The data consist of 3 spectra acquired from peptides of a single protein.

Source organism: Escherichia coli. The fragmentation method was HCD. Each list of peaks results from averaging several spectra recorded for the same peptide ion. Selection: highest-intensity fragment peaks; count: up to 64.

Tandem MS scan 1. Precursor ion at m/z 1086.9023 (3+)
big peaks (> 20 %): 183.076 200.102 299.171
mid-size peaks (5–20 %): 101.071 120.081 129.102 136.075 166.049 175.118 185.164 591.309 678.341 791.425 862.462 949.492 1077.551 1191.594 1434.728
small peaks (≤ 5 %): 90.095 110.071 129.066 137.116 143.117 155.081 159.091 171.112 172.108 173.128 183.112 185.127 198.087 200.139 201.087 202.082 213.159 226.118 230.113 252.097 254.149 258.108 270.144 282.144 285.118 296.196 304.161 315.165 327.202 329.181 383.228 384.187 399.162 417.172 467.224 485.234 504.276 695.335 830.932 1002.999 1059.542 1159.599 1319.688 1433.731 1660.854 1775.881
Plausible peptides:
#1 AQVINTNSLSLITQN(+0.98)NINKNQSALSSSIER, 95%
Peaks accounted for: 200.10 b2, 299.17 b3, 183.08 b2-NH3, 678.34 y6, 175.12 y1, 1191.59 y11, 949.49 y9, 1077.55 y10, 791.43 y7, 185.16 int VI-CO, 862.46 y8, 591.31 y5, 101.07 Imm-Q, 1434.73 y13 M+1, 1433.73 y13, 1319.69 y12, 504.28 y4, 213.16 int VI, 1003.00 y18(2+), 230.11 int TQ, 172.11 a2, 185.13 int AL, 1660.85 y15, 1059.54 y19(2+), 329.18 int INT, 282.14 b3-NH3, 304.16 y2, 202.08 int NS, 327.20 int VIN, 830.93 y15(2+), 315.17 int NSL, 1775.88 y16, 1159.60 y21(2+), 417.17 int NTNS

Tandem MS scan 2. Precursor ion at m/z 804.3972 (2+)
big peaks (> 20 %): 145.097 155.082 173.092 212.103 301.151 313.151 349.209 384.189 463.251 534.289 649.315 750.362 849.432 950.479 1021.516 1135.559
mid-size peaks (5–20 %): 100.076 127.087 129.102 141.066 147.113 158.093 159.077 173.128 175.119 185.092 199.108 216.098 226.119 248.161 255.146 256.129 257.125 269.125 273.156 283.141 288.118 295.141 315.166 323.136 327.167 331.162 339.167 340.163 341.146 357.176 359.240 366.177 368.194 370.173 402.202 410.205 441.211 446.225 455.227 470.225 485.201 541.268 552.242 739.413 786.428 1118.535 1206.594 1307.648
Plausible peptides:
#1 ATGATANATVTDANTTK, 99%
Peaks accounted for: 212.10 b3-H2O, 750.36 y7, 173.09 b2, 534.29 y5, 950.48 y9, 155.08 b2-H2O, 145.10 a2, 463.25 y4, 384.19 b5-H2O, 849.43 y8, 649.32 y6, 301.15 b4, 349.21 y3, 1021.52 y10, 1135.56 y11, 248.16 y2, 283.14 b4-H2O, 273.16 a4, 147.11 y1, 159.08 int TG, 1206.59 y12, 455.23 b6-H2O, 129.10 y1-H2O, 402.20 b5, 288.12 int TDA, 216.10 int NT, 446.23 y4-NH3, 331.16 int TGAT, 1118.54 y11-NH3, 1307.65 y13, 257.13 int ANA, 141.07 int TG-H2O

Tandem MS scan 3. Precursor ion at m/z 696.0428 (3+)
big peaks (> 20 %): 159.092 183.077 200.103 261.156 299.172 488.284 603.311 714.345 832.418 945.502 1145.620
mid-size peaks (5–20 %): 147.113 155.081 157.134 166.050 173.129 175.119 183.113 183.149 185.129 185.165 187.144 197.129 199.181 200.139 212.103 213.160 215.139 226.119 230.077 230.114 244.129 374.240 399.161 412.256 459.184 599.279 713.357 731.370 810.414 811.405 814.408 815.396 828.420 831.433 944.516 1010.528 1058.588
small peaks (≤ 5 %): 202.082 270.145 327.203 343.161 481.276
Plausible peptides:
#1 AQVINTNSLSLITQN(+0.98)NINK, 90%
#2 AQVINTNSLSLITQNN(+0.98)INK, 10%
Peaks accounted for, assuming the first: 200.10 b2, 832.42 y7, 299.17 b3, 603.31 y5, 945.50 y8, 261.16 y2, 183.08 b2-NH3, 488.28 y4, 1145.62 y10, 714.35 y6-NH3, 1010.53 b10-H2O, 147.11 y1, 244.13 y2-NH3, 731.37 y6, 230.11 int TQ, 215.14 int IT, 828.42 b8, 1058.59 y9, 412.26 b4, 374.24 y3, 185.17 int VI-CO, 810.41 b8-H2O, 811.41 b8-H2O M+1, 230.08 int N(+0.98)N, 815.40 y7-NH3, 187.14 int IT-CO, 213.16 int VI, 814.41 y7-H2O, 197.13 int IT-H2O, 459.18 int TQN(+0.98)N, 212.10 int TQ-H2O, 343.16 int N(+0.98)NI, 202.08 int NS, 327.20 int VIN

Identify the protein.
Flagellin (fliC, P04949).

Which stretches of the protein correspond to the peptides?
AQVINTNSLSLITQNNINK (2-20), AQVINTNSLSLITQNNINKNQSALSSSIER (2-31), ATGATANATVTDANTTK (259-275).

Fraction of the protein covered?
Covered residues: 47/498 (9%).